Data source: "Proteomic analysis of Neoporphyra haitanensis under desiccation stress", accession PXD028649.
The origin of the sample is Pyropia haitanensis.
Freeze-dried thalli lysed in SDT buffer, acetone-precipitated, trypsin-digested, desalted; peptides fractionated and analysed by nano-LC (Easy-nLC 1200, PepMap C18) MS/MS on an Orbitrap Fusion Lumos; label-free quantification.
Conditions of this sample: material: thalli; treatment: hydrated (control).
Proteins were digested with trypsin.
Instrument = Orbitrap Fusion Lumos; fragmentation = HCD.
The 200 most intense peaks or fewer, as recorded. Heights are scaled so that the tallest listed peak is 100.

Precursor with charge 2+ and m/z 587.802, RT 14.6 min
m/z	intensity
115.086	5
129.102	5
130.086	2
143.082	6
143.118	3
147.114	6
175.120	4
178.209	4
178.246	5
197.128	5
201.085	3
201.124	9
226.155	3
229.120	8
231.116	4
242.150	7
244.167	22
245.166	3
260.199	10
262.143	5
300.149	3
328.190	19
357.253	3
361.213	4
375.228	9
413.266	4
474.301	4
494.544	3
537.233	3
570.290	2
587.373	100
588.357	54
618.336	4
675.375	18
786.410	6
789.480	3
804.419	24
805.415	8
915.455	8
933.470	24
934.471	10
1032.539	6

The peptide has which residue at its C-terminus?
Lysine, i.e. K.

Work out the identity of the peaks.
115.086 (a2), 129.102 (y1-H2O), 130.086 (y1-NH3), 143.082 (b2), 147.114 (y1), 201.124 (internal-SL), 229.120 (internal-VE), 242.150 (b3), 262.143 (y2), 328.190 (internal-LVD), 361.213 (y3), 474.301 (y4), 618.336 (y6), 675.375 (y7), 786.410 (y8-H2O), 804.419 (y8), 915.455 (y9-H2O), 933.470 (y9), 934.471 (y9 isotope), 1032.539 (y10)

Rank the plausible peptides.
{"AAVEEGGSLVDK": 0.99}

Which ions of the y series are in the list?
y1, y2, y3, y4, y6, y7, y8, y9 and y10.